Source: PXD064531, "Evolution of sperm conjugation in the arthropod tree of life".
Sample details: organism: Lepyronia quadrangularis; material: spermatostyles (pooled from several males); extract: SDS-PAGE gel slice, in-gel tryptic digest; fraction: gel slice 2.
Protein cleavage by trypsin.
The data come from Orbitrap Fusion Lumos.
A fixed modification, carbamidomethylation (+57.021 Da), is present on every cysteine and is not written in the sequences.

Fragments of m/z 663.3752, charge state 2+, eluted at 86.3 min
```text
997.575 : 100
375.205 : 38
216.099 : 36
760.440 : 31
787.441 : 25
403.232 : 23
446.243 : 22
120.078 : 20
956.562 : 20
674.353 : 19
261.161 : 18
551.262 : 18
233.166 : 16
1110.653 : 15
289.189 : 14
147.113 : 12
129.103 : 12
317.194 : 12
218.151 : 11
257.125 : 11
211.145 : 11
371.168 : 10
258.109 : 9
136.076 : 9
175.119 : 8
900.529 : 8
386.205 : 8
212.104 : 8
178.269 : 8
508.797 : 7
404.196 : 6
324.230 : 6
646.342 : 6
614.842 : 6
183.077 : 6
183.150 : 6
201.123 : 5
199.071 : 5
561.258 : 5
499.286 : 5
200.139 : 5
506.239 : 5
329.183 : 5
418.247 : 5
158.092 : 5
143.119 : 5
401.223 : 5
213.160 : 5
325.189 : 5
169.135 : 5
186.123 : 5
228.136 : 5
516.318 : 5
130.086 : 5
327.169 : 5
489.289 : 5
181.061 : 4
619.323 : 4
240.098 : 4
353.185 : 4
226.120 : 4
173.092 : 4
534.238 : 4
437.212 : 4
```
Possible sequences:
- SQLPLLIEDAAR: firm, 99%
PTMs: none
Theoretical neutral mass: 1324.7351 Da
Explained intensity: 36%
Bonds covered: 8 of 11
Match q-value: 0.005
Observed mass: 1324.736 Da
Stretches of unproven order: S1-Q2, E8-D9
Peaks accounted for: 175.119 y1, 317.194 y3, 561.258 y5, 674.353 y6, 787.441 y7, 900.529 y8, 997.575 y9, 499.286 y9^2+, 1110.653 y10, 216.099 b2, 329.183 b3, 158.092 y1-17, 199.071 b2-17, 258.109 int DAA, 324.230 int LPL